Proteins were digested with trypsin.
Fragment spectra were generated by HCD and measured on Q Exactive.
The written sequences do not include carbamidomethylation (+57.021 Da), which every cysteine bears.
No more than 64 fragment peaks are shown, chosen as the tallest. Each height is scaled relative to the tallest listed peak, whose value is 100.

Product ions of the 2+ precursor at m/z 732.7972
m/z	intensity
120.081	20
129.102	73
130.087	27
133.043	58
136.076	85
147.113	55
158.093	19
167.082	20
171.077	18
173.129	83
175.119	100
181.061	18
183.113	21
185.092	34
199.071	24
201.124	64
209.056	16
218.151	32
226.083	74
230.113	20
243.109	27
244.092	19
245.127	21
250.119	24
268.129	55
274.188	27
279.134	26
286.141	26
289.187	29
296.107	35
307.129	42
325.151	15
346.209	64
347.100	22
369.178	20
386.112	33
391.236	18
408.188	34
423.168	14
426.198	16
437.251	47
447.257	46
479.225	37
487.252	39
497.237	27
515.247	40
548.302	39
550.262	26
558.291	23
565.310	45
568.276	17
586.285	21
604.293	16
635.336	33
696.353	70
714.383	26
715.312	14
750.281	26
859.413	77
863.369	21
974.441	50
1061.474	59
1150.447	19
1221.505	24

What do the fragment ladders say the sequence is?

Precursor m/z = 732.7972, charge = 2+, neutral mass = 1463.580 Da.

y series, read from the C-terminus, beginning at water plus a proton (19.018):
y1 175.119: +156.101 = R
y2 274.188: +99.069 = V
y3 437.251: +163.063 = Y
y4 565.310: +128.059 = Q
y5 696.353: +131.043 = M
y6 859.413: +163.060 = Y
y7 974.441: +115.028 = D
y8 1061.474: +87.033 = S
y9 1221.505: +160.031 = C(+57.02)
The last y ion falls 243.08 short of MH+, which corresponds to possibly D + Q, or E + N, or G + W

That gives {243.08}CSDYMQYVR; these steps do not settle the rest.

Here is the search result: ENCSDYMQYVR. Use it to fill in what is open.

243.08 = EN (calculated 243.086)
Calculated mass 1463.581 Da; observed 1463.580 Da.

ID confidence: very high, 99%
Annotated peaks:
mz,ion
133.043,Imm-C(cam)
136.076,Imm-Y
158.093,y1-NH3+
175.119,y1+
226.083,b2-H2O+
244.092,b2+
274.188,y2+
386.112,b3-H2O+
423.168,YMQ internal
437.251,y3+
565.310,y4+
696.353,y5+
859.413,y6+
974.441,y7+
1061.474,y8+
1221.505,y9+